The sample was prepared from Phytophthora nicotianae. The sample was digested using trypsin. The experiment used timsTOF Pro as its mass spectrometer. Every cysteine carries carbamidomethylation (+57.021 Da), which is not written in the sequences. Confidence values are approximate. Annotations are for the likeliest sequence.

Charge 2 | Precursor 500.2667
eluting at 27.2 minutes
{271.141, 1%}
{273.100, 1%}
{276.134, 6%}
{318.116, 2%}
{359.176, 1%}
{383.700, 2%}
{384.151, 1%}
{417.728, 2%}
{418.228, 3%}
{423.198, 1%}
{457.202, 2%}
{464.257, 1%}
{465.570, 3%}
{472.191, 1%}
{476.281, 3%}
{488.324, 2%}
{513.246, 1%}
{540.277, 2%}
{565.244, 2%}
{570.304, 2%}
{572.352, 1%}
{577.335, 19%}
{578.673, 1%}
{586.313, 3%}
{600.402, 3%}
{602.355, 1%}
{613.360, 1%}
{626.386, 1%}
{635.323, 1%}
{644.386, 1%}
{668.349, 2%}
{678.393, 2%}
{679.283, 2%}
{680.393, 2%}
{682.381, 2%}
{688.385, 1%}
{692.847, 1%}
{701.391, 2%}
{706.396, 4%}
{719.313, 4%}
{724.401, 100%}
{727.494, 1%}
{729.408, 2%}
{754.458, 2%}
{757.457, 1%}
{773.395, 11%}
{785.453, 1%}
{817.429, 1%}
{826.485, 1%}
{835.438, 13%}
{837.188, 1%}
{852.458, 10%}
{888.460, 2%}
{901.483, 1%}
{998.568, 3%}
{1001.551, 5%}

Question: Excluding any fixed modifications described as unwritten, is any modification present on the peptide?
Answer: Negative.

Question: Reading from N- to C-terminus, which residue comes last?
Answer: That is arginine (R).

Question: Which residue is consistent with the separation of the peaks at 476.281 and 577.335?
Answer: Gap of 101.054 observed, consistent with residue mass 101.048 for threonine (T).

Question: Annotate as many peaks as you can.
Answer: 276.13: b2+, 417.73: y7-H2O++, 423.20: b3+, 476.28: y4+, 577.34: y5+, 706.40: y6-H2O+, 724.40: y6+, 835.44: y7-NH3+, 852.46: y7+

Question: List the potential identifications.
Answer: FQFTLTSR
Probability correct: 0.98
Alternatives: -

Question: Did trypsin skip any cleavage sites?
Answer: None present.

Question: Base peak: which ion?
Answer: The peak at m/z 724.401 belongs to y6+, i.e. the last 6 residues (FTLTSR), charge 1+.

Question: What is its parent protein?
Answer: Endosomal protein P24B (AM587_10016940, A0A0W8C882), residues 26 to 33; the same sequence is also encoded elsewhere (other genes: 2).